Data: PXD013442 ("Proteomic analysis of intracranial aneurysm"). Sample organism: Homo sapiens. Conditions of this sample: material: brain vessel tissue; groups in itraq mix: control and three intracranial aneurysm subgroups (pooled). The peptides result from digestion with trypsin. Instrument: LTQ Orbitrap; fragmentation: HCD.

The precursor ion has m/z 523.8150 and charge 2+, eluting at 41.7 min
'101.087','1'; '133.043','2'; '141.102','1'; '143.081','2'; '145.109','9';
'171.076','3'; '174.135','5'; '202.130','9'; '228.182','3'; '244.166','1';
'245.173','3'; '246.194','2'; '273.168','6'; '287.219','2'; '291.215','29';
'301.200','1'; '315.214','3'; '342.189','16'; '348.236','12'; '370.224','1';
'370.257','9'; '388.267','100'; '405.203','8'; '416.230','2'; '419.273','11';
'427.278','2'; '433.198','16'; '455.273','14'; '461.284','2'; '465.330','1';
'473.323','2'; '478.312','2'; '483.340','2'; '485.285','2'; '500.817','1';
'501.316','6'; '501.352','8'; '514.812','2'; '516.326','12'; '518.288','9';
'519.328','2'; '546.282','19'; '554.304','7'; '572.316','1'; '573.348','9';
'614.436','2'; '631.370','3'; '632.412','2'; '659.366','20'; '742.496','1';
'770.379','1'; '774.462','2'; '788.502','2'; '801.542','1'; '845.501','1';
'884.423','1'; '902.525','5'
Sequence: [iTRAQ4plex]-GAC[Carbamidomethyl]LLPK[iTRAQ4plex] (confidence 99%)
Modified residues: an iTRAQ 4-plex tag on the N-terminus, carbamidomethylation on C3 and an iTRAQ 4-plex tag on K7 | Monoisotopic mass: 1045.6198 Da | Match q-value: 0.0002 | Protein match: Albumin (ALB, P02769) | Protein's organism: Bos taurus | Observed mass: 1045.615 Da | Stretches of unproven order: none
Peak assignments:
* 388.267 = y2
* 291.215 = y1
* 659.366 = b5
* 546.282 = b4
* 433.198 = b3
* 145.109 = tag ion
* 202.130 = b1
* 370.257 = y2-H2O
* 518.288 = a4
* 405.203 = a3
* 501.352 = y3
* 273.168 = b2
* 174.135 = a1
* 631.370 = a5
* 245.173 = a2
* 614.436 = y4
* 483.340 = y3-H2O
* 774.462 = y5
* 514.812 = precursor-H2O++
* 133.043 = imm(C(cam))
* 845.501 = y6